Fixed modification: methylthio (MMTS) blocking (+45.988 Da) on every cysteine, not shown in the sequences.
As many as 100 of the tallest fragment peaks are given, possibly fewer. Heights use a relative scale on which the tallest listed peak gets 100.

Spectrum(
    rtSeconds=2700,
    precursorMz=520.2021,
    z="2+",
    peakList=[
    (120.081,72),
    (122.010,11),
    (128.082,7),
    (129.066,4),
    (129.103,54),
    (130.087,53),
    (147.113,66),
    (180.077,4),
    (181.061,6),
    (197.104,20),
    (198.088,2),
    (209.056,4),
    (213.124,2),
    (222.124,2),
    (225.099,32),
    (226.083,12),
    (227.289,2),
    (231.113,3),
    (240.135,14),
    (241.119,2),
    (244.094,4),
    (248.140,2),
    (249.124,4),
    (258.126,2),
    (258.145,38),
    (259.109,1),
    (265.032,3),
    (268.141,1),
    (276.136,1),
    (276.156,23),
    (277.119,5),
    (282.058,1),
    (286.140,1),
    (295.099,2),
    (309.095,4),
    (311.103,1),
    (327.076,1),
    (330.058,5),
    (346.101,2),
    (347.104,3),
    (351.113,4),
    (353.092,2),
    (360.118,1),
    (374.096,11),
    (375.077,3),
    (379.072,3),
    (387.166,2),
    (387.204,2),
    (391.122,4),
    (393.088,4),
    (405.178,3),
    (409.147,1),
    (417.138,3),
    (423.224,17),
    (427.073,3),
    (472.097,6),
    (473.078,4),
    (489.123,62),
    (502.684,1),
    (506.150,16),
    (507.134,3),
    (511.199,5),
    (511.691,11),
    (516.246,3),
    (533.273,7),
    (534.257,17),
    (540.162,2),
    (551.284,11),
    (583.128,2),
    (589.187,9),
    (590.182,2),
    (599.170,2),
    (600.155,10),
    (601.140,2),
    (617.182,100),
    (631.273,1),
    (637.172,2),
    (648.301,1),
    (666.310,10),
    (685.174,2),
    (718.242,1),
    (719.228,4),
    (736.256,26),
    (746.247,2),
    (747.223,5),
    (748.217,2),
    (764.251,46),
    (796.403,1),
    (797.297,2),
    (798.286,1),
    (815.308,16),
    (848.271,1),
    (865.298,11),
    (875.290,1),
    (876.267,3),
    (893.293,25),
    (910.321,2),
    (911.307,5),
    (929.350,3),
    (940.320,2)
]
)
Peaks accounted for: no ion series assigned
Suggested sequence: not identified

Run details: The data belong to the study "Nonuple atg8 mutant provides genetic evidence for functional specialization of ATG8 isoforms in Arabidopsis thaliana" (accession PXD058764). The sample is from Arabidopsis thaliana. Proteins were subjected to digestion with trypsin. How were the spectra acquired? On Orbitrap Exploris 480, using HCD.